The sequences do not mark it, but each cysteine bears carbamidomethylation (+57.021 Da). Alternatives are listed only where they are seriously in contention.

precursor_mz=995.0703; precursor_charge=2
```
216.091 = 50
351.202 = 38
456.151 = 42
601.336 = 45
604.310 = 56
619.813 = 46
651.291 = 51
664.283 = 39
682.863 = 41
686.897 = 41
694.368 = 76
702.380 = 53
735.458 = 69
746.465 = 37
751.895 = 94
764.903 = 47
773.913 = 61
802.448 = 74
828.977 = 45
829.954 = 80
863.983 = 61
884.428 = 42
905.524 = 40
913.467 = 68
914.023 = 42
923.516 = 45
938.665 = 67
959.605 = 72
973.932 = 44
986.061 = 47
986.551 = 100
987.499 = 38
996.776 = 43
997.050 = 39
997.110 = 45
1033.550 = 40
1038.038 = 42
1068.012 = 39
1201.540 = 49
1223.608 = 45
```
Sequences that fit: {"YPLLNTVETLTAAGTLIAK": "60%"}
Precursor neutral mass: 1988.126 Da
Peak identities:
  986.551 prec-NH3²⁺
  913.467 b8-NH3
  702.380 b6
  986.061 prec-H2O²⁺
  601.336 b5

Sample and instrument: Source organism: Homo sapiens. Recorded for this sample: material: esophagogastric junction tissue. The peptides result from digestion with trypsin. The peptides were measured on autoflex.